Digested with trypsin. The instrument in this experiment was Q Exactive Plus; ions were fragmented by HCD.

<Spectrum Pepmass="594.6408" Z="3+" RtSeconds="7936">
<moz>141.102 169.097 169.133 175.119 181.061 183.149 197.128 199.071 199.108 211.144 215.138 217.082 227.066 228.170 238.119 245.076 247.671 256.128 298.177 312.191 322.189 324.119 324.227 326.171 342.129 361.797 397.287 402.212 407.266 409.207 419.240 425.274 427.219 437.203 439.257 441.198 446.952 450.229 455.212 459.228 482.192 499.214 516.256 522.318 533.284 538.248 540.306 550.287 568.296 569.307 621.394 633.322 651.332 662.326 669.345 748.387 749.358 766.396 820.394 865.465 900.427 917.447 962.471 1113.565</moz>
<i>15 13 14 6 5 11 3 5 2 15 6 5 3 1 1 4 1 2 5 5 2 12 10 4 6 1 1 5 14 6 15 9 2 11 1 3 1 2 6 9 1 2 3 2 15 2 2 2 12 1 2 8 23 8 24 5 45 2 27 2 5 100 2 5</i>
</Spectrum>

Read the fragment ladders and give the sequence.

The precursor sits at m/z 594.6408 with charge 3+, so the neutral mass is 1780.901 Da.

Stepping through the y ions from the C-terminus, beginning from water plus a proton (19.018):
y1 175.119: +156.101 = R
y2 322.189: +147.070 = F
y3 419.240: +97.051 = P
y4 533.284: +114.044 = N
y5 662.326: +129.042 = E
y6 749.358: +87.032 = S
y7 820.394: +71.036 = A
y8 917.447: +97.053 = P
y10 1113.565: +196.118 = a gap that could be P + V
Between the last y ion and the whole peptide (MH+): 668.34 = a gap of unknown composition

The b ions, taken from the N-terminus, build up from a proton (1.007):
b2 245.076: +244.069 = a gap that could be D + E, or M(+15.99) + P
b3 342.129: +97.053 = P
b4 455.212: +113.083 = L/I
b5 568.296: +113.084 = L/I
b6 669.345: +101.049 = T
b7 766.396: +97.051 = P
b8 865.465: +99.069 = V

That gives <gap 244.069>PLLTPVPASENPFR; these steps do not settle the rest. L stands for leucine or isoleucine, which have the same mass.

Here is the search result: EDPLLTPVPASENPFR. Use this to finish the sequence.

ED accounts for the 244.069 gap (calc. 244.070).
The peptide's calculated mass is 1780.900 Da.

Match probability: 99%
Fragment assignments:
y8: 917.447
y6: 749.358
y7: 820.394
b6: 669.345
b6-H2O: 651.332
int. PL: 211.144
int. PA-CO: 141.102
y3: 419.240
y4: 533.284
int. PV-CO: 169.133
int. PA: 169.097
b3-H2O: 324.119
b5: 568.296
b4-H2O: 437.203
int. PL-CO: 183.149
int. PLL: 324.227
int. PLLT: 425.274
y8++: 459.228
y5: 662.326
y1: 175.119
b3: 342.129
b4: 455.212
int. LT: 215.138
a2: 217.082
int. LTP: 312.191
y8-NH3: 900.427
b7-H2O: 748.387
y10: 1113.565
int. TPV: 298.177
y3-NH3: 402.212
b2: 245.076
int. DPL: 326.171
int. PV: 197.128
y4-NH3: 516.256
b2-H2O: 227.066
a5: 540.306
int. TP: 199.108
a4: 427.219
b8: 865.465
b5-H2O: 550.287
b7: 766.396
int. PAS: 256.128
int. PASEN: 499.214
y2: 322.189
int. PLLTPV: 621.394
int. PAS-H2O: 238.119
int. DPLL: 439.257